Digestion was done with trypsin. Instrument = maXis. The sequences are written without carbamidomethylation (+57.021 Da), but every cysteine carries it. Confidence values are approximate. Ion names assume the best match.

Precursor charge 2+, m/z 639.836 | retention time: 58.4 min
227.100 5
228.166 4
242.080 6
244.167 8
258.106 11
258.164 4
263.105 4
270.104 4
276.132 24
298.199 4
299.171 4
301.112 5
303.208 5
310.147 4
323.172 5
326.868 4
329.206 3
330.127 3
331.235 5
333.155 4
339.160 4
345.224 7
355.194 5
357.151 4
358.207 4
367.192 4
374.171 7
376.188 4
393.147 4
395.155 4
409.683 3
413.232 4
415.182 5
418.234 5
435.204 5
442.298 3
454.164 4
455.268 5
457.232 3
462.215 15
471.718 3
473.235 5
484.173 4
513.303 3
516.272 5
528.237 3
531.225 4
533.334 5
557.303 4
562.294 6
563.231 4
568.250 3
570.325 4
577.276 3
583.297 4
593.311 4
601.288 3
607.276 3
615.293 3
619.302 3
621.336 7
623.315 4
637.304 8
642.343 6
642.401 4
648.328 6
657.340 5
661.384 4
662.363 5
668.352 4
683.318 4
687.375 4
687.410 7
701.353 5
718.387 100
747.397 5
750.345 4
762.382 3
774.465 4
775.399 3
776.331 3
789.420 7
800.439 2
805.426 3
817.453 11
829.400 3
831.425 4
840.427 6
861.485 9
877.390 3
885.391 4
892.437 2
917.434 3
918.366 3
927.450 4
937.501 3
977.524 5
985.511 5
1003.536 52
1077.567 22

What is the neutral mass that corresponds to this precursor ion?
1277.657 Da, found by subtracting 1.00728 from the m/z and multiplying the difference by 2.

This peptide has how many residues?
The peptide is 10 residues long.

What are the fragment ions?
276.13,b2
345.22,y3
374.17,internal PFE
376.19,internal FEV
457.23,y4-NH3
462.22,b3
473.24,internal VPFE
557.30,y9-H2O²⁺
621.34,y5
701.35,y6-NH3
718.39,y6
800.44,y7-NH3
817.45,y7
917.43,b7-NH3
985.51,y8-H2O
1003.54,y8

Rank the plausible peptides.
FQWVPFEVAR (very strong, 99%)

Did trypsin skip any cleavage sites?
None present.

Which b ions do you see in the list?
b2 and b3.

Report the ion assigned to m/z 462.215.
m/z 462.215 is due to b3, that is, the first 3 residues (FQW), charge 1+.

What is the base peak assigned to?
The annotation at m/z 718.387 is y6, which stands for the last 6 residues (PFEVAR), charge 1+.